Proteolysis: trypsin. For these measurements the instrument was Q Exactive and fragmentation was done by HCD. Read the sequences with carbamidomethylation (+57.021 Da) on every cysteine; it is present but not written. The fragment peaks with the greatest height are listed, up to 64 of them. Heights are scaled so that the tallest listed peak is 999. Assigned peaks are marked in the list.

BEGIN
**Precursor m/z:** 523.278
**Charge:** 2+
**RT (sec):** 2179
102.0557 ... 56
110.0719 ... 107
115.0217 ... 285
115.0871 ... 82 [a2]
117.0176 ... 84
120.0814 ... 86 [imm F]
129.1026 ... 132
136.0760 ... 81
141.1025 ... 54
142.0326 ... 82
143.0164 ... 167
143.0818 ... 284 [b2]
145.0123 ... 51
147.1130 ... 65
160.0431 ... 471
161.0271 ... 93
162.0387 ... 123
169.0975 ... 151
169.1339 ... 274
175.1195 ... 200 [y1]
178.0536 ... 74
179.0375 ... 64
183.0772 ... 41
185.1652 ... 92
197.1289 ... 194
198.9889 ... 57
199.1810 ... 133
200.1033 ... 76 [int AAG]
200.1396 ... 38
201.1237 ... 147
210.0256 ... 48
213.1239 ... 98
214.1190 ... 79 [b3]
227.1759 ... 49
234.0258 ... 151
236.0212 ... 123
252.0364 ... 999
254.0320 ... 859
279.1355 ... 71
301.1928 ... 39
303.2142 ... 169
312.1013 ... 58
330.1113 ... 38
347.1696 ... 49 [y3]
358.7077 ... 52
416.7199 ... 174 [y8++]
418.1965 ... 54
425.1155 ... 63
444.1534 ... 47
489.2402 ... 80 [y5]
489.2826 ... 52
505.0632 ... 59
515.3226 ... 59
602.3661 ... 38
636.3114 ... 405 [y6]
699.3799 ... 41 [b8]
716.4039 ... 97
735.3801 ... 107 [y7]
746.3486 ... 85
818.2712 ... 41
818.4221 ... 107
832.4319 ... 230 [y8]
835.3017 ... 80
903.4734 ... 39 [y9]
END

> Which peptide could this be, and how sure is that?
1) AAAPVFAAGDR: 99%

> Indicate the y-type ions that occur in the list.
y1, y3, y5, y6, y7, y8 and y9.

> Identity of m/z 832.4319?
m/z 832.4319 is identified as y8, representing the last 8 residues (PVFAAGDR), charge 1+.

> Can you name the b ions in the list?
b2, b3 and b8.

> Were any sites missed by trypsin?
None were missed.